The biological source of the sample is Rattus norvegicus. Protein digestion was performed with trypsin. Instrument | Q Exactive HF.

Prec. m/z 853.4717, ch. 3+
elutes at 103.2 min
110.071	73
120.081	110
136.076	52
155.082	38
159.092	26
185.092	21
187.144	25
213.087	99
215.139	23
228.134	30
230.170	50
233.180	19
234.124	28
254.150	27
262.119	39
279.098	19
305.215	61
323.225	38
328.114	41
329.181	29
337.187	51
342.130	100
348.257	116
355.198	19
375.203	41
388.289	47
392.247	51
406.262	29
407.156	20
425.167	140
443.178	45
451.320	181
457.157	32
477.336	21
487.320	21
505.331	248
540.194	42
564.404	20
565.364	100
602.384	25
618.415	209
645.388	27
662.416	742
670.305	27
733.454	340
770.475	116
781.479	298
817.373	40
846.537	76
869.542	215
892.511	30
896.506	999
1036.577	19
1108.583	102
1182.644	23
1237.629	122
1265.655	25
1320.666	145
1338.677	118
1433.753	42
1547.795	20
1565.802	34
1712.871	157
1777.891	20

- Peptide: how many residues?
  Residues: 17.

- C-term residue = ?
  K = lysine.

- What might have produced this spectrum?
  (+304.21)-SILYDPDETLNFIAPNK(+304.21)
How sure: 99%

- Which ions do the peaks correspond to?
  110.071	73 none
120.081	110 imm. F
136.076	52 imm. Y
155.082	38 none
159.092	26 none
185.092	21 int(DP-CO)
187.144	25 int(TL-CO)
213.087	99 int(DP)
215.139	23 int(TL)
228.134	30 int(LN)
230.170	50 none
233.180	19 none
234.124	28 int(NF-CO)
254.150	27 none
262.119	39 int(NF)
279.098	19 int(YD)
305.215	61 intact tag
323.225	38 none
328.114	41 int(DPD)
329.181	29 int(TLN)
337.187	51 none
342.130	100 int(PDE)
348.257	116 none
355.198	19 none
375.203	41 int(LNF)
388.289	47 none
392.247	51 b1
406.262	29 none
407.156	20 none
425.167	140 none
443.178	45 int(PDET)
451.320	181 y1
457.157	32 int(DPDE)
477.336	21 a2
487.320	21 b2-H2O
505.331	248 b2
540.194	42 none
564.404	20 none
565.364	100 y2
602.384	25 none
618.415	209 b3
645.388	27 y3-NH3
662.416	742 y3
670.305	27 int(PDETLN)
733.454	340 y4
770.475	116 none
781.479	298 b4
817.373	40 none
846.537	76 y5
869.542	215 none
892.511	30 none
896.506	999 b5
1036.577	19 none
1108.583	102 b7
1182.644	23 none
1237.629	122 b8
1265.655	25 none
1320.666	145 b9-H2O
1338.677	118 b9
1433.753	42 b10-H2O
1547.795	20 b11-H2O
1565.802	34 b11
1712.871	157 b12
1777.891	20 none

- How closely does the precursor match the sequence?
  By calculation the m/z is 853.4714, which means an error of +0.3 ppm.